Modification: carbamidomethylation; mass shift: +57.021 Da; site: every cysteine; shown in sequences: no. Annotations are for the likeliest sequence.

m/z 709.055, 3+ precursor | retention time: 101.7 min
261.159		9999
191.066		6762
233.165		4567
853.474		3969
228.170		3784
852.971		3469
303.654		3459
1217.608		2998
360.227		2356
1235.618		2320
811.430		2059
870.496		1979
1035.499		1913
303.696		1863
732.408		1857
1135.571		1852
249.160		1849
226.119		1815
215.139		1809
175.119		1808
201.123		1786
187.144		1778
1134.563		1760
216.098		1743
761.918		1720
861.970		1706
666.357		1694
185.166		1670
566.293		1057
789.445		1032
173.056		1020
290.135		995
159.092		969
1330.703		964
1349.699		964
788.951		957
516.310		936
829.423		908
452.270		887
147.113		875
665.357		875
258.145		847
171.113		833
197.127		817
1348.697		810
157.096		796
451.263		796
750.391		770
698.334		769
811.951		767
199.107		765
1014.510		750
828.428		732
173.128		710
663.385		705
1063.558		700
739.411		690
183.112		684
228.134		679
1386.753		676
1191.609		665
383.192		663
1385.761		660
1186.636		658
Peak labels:
191.066	y2 +GD
290.135	y3 +V
261.159	b2 +IF
360.227	b3 +V
870.496	b8
1385.761	b13
761.918	b14(2+) +H
861.970	b16(2+) +VT
173.056	y2-H2O
853.474	b8-NH3
852.971	b16-H2O(2+)
233.165	a2
383.192	int. PAVD
451.263	int. HVTL
1386.753	b13 M+1
Peptide: IFVKPAVDLSDISHVTLVGD (prob. 90%)
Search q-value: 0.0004 | Protein match: Cell shape-determining protein MreC (mreC, A0AAX1K1D3) | Residues: 253-272 | Organism: Streptococcus mutans | Measured neutral mass: 2124.143 Da

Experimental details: Sample: Streptococcus mutans serotype C. The protein sample was treated with trypsin for digestion. The experiment used Q Exactive HF as its mass spectrometer.